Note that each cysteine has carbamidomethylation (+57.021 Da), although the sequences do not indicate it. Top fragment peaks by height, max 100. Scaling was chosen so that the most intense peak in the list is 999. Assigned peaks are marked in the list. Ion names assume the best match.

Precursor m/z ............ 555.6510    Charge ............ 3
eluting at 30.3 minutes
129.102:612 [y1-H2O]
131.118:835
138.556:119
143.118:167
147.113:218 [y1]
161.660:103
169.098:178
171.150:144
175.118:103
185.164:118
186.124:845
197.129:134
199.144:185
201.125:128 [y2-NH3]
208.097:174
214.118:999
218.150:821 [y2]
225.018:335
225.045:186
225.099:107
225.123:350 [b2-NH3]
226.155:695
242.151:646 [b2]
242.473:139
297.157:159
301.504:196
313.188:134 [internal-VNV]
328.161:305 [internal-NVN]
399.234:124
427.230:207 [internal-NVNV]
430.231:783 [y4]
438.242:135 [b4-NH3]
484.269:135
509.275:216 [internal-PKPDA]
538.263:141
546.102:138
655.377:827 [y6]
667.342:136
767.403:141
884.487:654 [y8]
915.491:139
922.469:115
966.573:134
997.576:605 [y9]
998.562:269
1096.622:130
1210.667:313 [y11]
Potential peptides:
1) LQNVNVITQPKPDAK - 99%
PTMs: none
Calculated mass: 1663.9257 Da
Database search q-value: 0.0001
Precursor neutral mass: 1663.931 Da
Residues the ladder does not order: L1-Q2, N3-V4, N5-V6, T8-Q9, P10-K11, P12-D13

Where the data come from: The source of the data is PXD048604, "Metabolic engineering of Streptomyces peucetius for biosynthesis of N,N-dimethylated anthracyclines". Sample species: Streptomyces peucetius subsp. caesius. Proteins were proteolysed with trypsin. The mass spectrometer used was Q Exactive HF, with HCD as the fragmentation method.